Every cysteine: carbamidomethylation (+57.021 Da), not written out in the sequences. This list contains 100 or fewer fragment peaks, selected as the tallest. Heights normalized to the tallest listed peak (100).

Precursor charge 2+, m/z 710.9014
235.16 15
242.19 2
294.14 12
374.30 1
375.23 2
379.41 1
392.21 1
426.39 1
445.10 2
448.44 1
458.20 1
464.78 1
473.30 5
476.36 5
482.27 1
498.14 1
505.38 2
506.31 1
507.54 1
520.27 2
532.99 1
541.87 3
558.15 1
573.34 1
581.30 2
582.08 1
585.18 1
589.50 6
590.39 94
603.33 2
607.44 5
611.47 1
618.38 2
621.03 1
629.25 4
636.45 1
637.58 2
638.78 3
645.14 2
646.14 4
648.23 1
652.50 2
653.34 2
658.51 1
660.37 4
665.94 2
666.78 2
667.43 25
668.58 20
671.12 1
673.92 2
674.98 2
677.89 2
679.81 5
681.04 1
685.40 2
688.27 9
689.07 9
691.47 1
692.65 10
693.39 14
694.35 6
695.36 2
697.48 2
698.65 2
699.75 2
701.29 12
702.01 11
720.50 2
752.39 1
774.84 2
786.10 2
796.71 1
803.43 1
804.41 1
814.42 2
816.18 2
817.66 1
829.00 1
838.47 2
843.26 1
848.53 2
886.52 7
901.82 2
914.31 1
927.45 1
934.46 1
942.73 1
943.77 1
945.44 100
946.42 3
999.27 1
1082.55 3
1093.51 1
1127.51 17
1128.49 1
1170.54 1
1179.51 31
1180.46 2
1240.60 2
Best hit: LQPHPQLSPEIR(+6)
Certainty: 99%
Modifications: a heavy SILAC label on R12 | Precursor error: -3.3 ppm | Cleavages seen: 8 of 11 | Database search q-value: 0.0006 | Observed mass: 1419.788 Da | Stretches of unproven order: L1-Q2, P5-Q6, P9-E10
Fragment annotation:
| m/z | ion |
|---|---|
| 242.19 | b2+ |
| 294.14 | y2+ |
| 473.30 | y8++ |
| 520.27 | y4+ |
| 541.87 | y9++ |
| 581.30 | y10-H2O++ |
| 590.39 | y10++ |
| 701.29 | b6+ |
| 702.01 | p-H2O++ |
| 720.50 | y6+ |
| 814.42 | b7+ |
| 945.44 | y8+ |
| 946.42 | y8+ 13C |
| 1082.55 | y9+ |
| 1127.51 | b10+ |
| 1128.49 | b10+ 13C |
| 1179.51 | y10+ |
| 1180.46 | y10+ 13C |
| 1240.60 | b11+ |

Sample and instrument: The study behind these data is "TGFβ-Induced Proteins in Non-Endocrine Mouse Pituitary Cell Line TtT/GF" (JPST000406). Source species: Mus musculus. TtT/GF cells SILAC-labelled (light Arg/Lys vs 13C6 Arg/Lys); vehicle (light) mixed with TGFβ or SB431542 (heavy) samples; proteins fractionated into about 24 fractions; LC-MS/MS on LTQ Orbitrap. Protease: trypsin. The data come from LTQ Orbitrap. The fragment scans are low resolution (about ±0.5 m/z).